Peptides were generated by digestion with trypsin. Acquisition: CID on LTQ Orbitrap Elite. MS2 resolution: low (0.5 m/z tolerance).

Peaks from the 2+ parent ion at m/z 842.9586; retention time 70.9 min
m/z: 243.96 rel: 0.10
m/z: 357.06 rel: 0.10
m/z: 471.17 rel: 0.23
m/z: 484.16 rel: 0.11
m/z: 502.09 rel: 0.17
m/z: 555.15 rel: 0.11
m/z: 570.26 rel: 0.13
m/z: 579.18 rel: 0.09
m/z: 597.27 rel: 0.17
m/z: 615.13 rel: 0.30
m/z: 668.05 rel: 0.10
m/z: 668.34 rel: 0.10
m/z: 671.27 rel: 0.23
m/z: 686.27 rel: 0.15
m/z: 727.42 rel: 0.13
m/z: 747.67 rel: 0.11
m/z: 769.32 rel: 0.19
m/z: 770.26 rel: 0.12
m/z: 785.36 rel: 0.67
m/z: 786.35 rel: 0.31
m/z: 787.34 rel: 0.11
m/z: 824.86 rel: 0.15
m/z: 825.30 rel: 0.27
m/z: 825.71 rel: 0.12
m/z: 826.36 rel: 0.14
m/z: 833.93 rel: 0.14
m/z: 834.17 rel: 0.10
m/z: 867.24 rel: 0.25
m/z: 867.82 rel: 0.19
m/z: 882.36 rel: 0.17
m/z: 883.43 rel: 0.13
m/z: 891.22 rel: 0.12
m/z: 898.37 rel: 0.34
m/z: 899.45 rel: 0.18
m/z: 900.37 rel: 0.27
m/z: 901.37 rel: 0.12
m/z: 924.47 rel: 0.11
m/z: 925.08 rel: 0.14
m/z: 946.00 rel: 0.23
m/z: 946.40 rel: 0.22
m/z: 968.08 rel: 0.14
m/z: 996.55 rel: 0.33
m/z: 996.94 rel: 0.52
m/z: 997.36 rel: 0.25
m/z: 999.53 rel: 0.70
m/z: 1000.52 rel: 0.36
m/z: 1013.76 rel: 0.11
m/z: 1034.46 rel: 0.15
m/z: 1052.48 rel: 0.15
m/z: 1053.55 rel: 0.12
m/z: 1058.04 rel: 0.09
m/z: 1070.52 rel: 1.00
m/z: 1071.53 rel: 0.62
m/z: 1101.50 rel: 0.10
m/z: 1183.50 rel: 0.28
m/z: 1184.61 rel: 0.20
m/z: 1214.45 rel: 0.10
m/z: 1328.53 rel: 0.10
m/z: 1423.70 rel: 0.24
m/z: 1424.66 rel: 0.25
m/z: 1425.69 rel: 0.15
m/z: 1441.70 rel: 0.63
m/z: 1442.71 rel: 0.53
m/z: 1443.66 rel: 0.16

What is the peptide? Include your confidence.
LTDGDIATLNTVNIPK
Posterior probability: 99%

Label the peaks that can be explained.
243.96 y2
357.06 y3
471.17 y4
484.16 b5-H2O
502.09 b5
570.26 y5
597.27 b6-H2O
615.13 b6
671.27 y6
686.27 b7
769.32 b8-H2O
770.26 b8-H2O M+1
785.36 y7
786.35 y7 M+1
833.93 parent-H2O²⁺
882.36 b9-H2O
898.37 y8
899.45 y8 M+1
900.37 b9
901.37 b9 M+1
999.53 y9
1000.52 y9 M+1
1052.48 y10-H2O
1053.55 y10-H2O M+1
1070.52 y10
1071.53 y10 M+1
1183.50 y11
1184.61 y11 M+1
1214.45 b12
1328.53 b13
1423.70 b14-H2O
1424.66 b14-NH3
1425.69 b14-NH3 M+1
1441.70 b14
1442.71 b14 M+1

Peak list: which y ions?
y2, y3, y4, y5, y6, y7, y8, y9, y10 and y11.

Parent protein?
ABC transporter substrate-binding protein (A4A59_04235, A0A154IAR0, Rhizobium leguminosarum), residues 249 to 264; the same sequence is also encoded elsewhere (other genes: 3).